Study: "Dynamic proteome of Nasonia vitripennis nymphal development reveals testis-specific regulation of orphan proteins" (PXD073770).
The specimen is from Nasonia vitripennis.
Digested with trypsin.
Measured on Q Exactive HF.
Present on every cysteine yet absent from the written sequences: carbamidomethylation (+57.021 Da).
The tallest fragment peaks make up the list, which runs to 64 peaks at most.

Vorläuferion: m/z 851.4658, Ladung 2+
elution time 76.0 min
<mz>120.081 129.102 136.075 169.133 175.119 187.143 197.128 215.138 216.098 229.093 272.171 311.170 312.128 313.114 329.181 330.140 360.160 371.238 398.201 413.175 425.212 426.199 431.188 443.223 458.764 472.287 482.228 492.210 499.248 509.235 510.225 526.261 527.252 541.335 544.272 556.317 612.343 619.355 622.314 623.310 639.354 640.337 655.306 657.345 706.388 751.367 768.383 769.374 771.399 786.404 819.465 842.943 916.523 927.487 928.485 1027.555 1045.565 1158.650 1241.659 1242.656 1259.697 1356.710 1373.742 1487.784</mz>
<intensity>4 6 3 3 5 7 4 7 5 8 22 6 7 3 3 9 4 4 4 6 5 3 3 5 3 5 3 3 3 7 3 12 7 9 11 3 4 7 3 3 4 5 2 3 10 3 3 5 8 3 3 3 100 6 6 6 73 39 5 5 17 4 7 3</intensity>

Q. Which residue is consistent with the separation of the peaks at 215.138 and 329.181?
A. They sit 114.043 apart, and that matches asparagine (N) (residue mass 114.043).

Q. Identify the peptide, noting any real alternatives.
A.
1. LTNNTIEPLSFTVPR, almost certain

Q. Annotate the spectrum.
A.
- imm. F, 120.081
- y1, 175.119
- a2, 187.143
- b2-H2O, 197.128
- b2, 215.138
- internal-TN, 216.098
- internal-NN, 229.093
- y2, 272.171
- b3-H2O, 311.170
- internal-TNN-H2O, 312.128
- b3, 329.181
- internal-TNN, 330.140
- y3, 371.238
- b4-H2O, 425.212
- b4-NH3, 426.199
- internal-TNNT, 431.188
- b4, 443.223
- y8++, 458.764
- y4, 472.287
- b5-H2O, 526.261
- b5, 544.272
- y5, 619.355
- y6, 706.388
- b7-H2O, 768.383
- b7-NH3, 769.374
- b7, 786.404
- y7, 819.465
- precursor-NH3++, 842.943
- y8, 916.523
- y9-H2O, 1027.555
- y9, 1045.565
- y10, 1158.650
- y11, 1259.697
- y12-NH3, 1356.710
- y12, 1373.742
- y13, 1487.784

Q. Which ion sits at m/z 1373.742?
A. That's y12 at m/z 1373.742, in other words the last 12 residues (NTIEPLSFTVPR), charge 1+.

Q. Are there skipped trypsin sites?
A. There are none.

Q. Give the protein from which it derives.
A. Coronin (A0A7M7HA28), residues 1087 to 1101; the same sequence is also encoded elsewhere (other genes: 3).